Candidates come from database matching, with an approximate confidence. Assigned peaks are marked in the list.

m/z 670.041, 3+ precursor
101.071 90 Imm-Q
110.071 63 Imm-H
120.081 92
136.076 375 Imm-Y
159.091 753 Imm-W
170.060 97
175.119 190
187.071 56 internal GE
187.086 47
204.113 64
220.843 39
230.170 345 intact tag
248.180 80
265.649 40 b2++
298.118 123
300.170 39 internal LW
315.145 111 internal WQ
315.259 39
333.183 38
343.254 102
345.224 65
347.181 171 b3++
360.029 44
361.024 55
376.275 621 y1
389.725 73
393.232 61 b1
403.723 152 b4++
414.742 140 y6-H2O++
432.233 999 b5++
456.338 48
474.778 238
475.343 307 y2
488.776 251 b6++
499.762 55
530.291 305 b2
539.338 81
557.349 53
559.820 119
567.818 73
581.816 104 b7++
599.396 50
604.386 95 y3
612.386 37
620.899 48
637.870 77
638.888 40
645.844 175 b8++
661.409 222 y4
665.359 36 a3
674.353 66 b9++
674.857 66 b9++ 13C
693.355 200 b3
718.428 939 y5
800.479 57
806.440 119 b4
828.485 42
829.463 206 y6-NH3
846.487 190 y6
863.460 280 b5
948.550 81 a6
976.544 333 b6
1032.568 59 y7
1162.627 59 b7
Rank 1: (tmt)-YHYLGLWQGGEVK(tmt)
Chance of being right: 99%
Mods: a TMT 6/10/11-plex tag on the N-terminus and a TMT 6/10/11-plex tag on K13
Matched intensity: 79%
From protein: Translocation protein TolB (DQK91_09460, A0A6P1ZGY7)
Protein positions: 218-230
Protein's organism: Oceanidesulfovibrio marinus
Observed mass: 2007.101 Da
Residues the ladder does not order: none

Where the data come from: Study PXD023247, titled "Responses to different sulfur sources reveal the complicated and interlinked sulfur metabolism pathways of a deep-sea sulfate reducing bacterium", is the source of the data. In terms of species, the sample is from Oceanidesulfovibrio marinus. Conditions of this sample: run type: fraction series; strain: CS1; material: cells. Enzyme: trypsin. MS/MS on Q Exactive Plus, fragmentation by HCD.